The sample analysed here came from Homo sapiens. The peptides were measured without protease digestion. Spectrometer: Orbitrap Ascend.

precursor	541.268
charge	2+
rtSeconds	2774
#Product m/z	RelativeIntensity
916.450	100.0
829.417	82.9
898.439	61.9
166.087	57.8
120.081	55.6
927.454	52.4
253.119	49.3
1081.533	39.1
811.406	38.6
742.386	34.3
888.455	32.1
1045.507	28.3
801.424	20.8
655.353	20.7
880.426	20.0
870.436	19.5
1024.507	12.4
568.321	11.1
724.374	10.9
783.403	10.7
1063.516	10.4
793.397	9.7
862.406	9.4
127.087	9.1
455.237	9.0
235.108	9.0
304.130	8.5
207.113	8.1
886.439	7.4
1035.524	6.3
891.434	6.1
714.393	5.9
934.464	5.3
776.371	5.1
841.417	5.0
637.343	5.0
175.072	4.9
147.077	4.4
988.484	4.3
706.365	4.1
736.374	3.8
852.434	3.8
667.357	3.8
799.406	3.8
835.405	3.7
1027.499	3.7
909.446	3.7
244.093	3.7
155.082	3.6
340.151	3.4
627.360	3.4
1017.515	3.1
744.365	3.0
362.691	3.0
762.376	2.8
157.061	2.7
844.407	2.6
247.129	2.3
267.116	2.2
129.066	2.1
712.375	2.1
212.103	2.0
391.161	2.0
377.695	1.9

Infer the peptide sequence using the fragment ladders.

The 2+ precursor at m/z 541.268 corresponds to a neutral mass of 1080.521 Da.

y ions: C-terminus first, starting mass water plus a proton (19.018):
y1 166.087: +147.069 = F
y2 253.119: +87.032 = S
y3 340.151: +87.032 = S
y? 783.403: +443.252 = an open gap
y? 870.436: +87.033 = S
y? 927.454: +57.018 = G
y? 1024.507: +97.053 = P
What remains between the final y ion and the whole peptide (MH+)? 57.02 = G

b series from the N-terminal end, starting value H+ (1.007):
b2 155.082: +154.075 = a gap that fits G + P (order open)
b3 212.103: +57.021 = G
b5 455.237: +243.134 = a gap that fits D + K, or R + S (order open)
b6 568.321: +113.084 = L/I
b7 655.353: +87.032 = S
b8 742.386: +87.033 = S
b9 829.417: +87.031 = S
b10 916.450: +87.033 = S
Delta mass, final b ion to full peptide (MH+ minus water): 147.07 = F

Between the cleavages of b 455.237 and y 783.403, by the precursor mass: 156.10 = R

Match = GPGSRISSSSF, mass (calc.) = 1080.520 Da. The mass differences alone cannot distinguish L from I.

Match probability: 0.99
Ions assigned:
| m/z | ion |
|---|---|
| 166.087 | y1 |
| 253.119 | y2 |
| 340.151 | y3 |
| 783.403 | y7 |
| 870.436 | y8 |
| 927.454 | y9 |
| 1024.507 | y10 |
| 155.082 | b2 |
| 212.103 | b3 |
| 455.237 | b5 |
| 568.321 | b6 |
| 655.353 | b7 |
| 742.386 | b8 |
| 829.417 | b9 |
| 916.450 | b10 |
| 235.108 | y2-H2O |
| 909.446 | y9-H2O |
| 637.343 | b7-H2O |
| 724.374 | b8-H2O |
| 362.691 | b8-H2O^2 |
| 811.406 | b9-H2O |
| 898.439 | b10-H2O |
| 127.087 | a2 |
| 627.360 | a7 |
| 714.393 | a8 |
| 801.424 | a9 |
| 888.455 | a10 |
| 1081.533 | parent |
| 147.077 | int(SS-CO) |
| 157.061 | int(SS-H2O) |
| 175.072 | int(SS) |
| 120.081 | imm. F |